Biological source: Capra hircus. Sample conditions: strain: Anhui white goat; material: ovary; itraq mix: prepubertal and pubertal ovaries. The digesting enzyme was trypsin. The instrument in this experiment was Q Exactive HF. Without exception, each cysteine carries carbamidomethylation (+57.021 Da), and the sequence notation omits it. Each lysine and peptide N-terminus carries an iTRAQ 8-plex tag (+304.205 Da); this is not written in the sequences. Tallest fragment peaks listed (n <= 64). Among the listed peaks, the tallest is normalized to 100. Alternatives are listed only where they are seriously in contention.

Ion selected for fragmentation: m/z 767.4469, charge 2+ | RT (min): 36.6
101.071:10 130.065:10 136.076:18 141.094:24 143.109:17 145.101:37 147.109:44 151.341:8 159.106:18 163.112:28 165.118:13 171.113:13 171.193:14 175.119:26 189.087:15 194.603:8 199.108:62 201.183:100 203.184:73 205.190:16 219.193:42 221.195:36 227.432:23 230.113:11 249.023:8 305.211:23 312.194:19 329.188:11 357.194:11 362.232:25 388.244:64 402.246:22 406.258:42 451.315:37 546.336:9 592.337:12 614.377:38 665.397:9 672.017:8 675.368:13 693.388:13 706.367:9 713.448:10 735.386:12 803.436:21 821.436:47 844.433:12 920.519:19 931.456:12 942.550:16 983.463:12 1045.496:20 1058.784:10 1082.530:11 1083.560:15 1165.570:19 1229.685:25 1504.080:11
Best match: TWTQVYK - 99%
Modified residues: only the fixed ones; Calculated monoisotopic mass: 1532.8812 Da; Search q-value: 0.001; Measured neutral mass: 1532.879 Da
Ion assignments: 821.436 is b4, 406.258 is b1, 614.377 is y2, 451.315 is y1, 305.211 is intact tag, 803.436 is b4-H2O, 920.519 is b5, 136.076 is imm Y, 942.550 is y5, 1083.560 is b6, 675.368 is b3-H2O, 693.388 is b3, 592.337 is b2, 713.448 is y3, 101.071 is imm Q, 665.397 is a3